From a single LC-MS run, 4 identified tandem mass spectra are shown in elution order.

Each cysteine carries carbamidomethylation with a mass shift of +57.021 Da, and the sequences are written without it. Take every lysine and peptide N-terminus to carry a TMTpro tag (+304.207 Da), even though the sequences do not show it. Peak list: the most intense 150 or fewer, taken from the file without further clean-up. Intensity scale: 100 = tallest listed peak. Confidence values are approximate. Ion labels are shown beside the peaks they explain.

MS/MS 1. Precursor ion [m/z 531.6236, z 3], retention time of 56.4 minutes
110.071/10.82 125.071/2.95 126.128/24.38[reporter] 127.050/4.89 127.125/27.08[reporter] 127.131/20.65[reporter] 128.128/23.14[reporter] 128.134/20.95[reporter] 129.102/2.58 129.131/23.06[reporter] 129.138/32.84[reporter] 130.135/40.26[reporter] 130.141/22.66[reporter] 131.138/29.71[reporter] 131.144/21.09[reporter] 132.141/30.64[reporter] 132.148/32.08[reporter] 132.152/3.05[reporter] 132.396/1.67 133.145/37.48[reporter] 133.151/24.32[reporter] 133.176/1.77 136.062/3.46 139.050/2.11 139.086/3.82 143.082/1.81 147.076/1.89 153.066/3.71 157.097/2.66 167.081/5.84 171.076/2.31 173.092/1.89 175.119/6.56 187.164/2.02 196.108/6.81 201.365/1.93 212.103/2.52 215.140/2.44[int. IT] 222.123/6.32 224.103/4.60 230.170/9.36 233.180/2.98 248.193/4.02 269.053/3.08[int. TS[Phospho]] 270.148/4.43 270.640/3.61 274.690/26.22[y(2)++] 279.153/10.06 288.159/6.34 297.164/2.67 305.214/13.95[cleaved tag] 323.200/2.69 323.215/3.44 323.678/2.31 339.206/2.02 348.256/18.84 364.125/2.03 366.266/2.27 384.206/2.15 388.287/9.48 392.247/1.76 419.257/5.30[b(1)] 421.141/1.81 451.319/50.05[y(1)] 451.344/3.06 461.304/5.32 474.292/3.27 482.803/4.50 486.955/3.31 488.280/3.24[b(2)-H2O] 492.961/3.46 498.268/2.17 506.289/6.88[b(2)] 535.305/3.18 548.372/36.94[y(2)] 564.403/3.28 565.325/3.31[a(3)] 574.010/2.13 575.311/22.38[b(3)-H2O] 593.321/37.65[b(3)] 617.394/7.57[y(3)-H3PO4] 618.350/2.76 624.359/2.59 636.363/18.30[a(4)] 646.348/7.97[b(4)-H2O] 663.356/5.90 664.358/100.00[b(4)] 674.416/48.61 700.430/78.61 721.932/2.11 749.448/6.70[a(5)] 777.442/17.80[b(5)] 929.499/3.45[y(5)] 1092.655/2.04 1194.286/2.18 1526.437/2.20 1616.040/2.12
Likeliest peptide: NSSAITS[Phospho]PK [highly likely, 90%]; alternatively NSSAIT[Phospho]SPK [less likely, 10%]
Modified residues: phosphorylation on S7; Intensity explained: 69%

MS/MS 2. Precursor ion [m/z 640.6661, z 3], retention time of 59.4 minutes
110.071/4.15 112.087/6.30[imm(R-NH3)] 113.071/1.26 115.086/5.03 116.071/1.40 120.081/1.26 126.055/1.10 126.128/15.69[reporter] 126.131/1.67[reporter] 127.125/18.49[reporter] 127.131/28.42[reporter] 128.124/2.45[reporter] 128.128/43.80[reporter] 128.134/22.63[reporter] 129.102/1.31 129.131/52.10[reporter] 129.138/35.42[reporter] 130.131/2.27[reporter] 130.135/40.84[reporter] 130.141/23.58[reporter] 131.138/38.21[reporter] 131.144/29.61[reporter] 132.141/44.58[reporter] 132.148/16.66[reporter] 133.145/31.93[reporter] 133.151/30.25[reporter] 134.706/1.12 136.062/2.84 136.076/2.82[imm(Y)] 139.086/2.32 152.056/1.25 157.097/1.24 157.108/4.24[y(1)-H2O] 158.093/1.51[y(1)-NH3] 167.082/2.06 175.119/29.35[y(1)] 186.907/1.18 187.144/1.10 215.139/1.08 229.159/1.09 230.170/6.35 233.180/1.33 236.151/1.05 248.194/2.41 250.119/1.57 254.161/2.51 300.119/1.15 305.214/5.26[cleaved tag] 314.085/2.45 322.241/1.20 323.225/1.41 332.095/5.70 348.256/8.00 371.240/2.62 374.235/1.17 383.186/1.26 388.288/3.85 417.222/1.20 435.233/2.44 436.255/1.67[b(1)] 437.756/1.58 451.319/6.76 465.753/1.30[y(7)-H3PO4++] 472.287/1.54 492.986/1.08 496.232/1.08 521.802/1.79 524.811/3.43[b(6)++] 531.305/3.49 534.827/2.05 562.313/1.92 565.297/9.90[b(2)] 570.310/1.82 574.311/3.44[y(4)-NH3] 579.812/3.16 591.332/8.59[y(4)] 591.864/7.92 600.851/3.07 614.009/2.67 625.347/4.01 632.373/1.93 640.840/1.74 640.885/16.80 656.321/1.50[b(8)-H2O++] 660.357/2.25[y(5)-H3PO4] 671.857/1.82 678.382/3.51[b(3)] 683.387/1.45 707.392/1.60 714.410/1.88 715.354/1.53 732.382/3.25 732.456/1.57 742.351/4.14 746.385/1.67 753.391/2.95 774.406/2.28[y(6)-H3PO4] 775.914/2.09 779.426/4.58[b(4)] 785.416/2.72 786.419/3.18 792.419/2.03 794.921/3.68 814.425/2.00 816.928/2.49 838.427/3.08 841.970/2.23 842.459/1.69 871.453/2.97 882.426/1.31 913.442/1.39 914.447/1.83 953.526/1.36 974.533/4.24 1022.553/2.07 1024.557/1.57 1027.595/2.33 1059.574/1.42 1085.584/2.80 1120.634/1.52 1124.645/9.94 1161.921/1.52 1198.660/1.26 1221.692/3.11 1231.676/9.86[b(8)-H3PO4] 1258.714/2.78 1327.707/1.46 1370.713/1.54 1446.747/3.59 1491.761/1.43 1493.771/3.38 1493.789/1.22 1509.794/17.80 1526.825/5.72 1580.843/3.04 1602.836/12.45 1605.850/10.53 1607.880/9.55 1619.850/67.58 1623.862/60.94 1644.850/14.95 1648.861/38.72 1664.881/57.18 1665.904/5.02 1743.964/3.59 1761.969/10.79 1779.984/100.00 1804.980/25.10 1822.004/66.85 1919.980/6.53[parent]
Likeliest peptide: MEITIRNS[Phospho]PYRR [highly likely, 90%]
Modified residues: phosphorylation on S8; Intensity explained: 44%

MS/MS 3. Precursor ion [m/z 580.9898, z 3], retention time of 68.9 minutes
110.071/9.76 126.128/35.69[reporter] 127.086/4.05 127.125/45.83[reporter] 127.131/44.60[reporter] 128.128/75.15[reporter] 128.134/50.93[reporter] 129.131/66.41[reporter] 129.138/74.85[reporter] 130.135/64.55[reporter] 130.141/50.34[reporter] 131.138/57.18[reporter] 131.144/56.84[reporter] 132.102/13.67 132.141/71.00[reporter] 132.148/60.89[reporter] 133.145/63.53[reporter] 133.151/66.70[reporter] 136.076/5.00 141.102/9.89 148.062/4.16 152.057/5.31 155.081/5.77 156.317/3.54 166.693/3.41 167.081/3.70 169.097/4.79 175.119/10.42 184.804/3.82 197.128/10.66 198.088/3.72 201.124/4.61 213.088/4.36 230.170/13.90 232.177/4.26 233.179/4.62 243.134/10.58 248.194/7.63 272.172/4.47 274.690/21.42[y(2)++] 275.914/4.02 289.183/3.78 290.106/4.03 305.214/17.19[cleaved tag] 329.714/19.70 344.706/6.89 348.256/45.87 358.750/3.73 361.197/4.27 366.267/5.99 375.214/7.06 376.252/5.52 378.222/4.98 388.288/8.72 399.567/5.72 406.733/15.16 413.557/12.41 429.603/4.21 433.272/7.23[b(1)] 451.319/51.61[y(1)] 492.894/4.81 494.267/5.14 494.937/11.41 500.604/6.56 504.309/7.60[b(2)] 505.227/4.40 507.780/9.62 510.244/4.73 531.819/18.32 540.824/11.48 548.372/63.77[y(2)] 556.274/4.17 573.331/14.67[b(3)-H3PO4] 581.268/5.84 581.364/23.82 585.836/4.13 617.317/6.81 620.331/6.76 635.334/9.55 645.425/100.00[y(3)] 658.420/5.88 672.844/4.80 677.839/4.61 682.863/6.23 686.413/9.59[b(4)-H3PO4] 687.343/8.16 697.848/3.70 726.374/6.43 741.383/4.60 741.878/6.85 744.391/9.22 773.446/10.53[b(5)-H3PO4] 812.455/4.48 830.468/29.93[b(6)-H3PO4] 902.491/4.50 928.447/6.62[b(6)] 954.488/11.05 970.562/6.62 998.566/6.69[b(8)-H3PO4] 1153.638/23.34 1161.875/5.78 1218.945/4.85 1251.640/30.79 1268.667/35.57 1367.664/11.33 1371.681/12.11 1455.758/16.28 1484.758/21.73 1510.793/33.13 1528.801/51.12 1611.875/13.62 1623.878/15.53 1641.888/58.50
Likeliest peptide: QAS[Phospho]ISGPAPPK [highly likely, 90%]; alternatively QASIS[Phospho]GPAPPK [less likely, 5%]
Modified residues: phosphorylation on S3; Intensity explained: 58%

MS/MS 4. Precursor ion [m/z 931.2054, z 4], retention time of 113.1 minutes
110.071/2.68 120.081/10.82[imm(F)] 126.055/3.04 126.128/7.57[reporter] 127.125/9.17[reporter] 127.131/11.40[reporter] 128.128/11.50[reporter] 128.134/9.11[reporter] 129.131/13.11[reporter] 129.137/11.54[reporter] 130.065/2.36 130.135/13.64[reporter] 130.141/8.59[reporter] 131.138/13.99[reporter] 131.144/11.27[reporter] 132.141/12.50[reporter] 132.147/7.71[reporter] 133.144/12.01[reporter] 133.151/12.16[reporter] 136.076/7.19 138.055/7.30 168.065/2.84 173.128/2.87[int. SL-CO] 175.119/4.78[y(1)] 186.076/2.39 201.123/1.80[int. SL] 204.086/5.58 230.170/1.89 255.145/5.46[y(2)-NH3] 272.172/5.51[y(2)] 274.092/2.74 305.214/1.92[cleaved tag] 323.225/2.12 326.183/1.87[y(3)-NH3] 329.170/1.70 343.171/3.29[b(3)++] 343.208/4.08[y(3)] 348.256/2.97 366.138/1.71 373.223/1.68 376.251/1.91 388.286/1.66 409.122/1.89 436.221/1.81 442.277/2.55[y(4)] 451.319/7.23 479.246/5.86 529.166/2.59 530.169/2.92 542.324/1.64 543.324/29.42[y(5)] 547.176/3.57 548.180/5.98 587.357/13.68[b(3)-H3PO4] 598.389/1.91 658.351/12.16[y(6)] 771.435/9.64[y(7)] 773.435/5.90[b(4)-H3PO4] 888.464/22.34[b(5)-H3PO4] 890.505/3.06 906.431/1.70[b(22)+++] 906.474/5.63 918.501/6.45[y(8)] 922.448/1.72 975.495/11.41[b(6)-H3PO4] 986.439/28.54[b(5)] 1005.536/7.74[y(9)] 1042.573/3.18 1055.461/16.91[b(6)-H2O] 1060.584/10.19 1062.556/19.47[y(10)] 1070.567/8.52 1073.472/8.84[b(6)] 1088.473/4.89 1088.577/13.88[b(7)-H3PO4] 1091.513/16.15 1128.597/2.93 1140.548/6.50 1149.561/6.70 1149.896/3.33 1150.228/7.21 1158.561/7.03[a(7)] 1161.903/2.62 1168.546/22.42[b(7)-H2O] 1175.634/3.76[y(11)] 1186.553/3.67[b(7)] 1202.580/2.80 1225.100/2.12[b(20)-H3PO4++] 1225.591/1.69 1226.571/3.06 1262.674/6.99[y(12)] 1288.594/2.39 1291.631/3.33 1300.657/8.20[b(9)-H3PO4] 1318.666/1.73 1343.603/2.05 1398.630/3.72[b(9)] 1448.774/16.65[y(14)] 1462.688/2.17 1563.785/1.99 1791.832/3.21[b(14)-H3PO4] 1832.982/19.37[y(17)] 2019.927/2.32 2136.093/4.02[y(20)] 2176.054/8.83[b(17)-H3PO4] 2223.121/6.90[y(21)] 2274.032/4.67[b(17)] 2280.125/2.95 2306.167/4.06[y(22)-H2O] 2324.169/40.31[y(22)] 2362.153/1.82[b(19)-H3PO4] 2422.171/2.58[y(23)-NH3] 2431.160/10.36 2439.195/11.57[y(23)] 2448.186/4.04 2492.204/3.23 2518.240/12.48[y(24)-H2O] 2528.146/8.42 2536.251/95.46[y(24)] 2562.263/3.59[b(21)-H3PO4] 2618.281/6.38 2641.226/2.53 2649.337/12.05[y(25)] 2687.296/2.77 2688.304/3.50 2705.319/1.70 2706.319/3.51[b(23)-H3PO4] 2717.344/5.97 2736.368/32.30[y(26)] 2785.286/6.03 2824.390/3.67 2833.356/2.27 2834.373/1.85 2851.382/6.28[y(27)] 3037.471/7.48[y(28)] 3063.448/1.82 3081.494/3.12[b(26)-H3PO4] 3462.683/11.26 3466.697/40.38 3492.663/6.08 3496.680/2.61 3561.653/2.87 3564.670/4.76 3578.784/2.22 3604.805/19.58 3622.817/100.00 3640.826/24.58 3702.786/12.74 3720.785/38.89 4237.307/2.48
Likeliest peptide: RGS[Phospho]WDSLPDTSSTDRLDSVSIGSFLDTVAPR [almost certain, 99%]
Modified residues: phosphorylation on S3; Intensity explained: 59%

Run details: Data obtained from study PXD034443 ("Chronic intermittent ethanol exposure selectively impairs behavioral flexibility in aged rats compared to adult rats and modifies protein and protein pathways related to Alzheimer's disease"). Biological source: Rattus norvegicus. Sample conditions: material: hippocampus; time: aged (70 weeks old at start); extract: phosphopeptide enrichment; tmt mix: ethanol gavage and water gavage rats; fraction: 5. Protease for the digest: trypsin. Spectra were acquired on Q Exactive HF.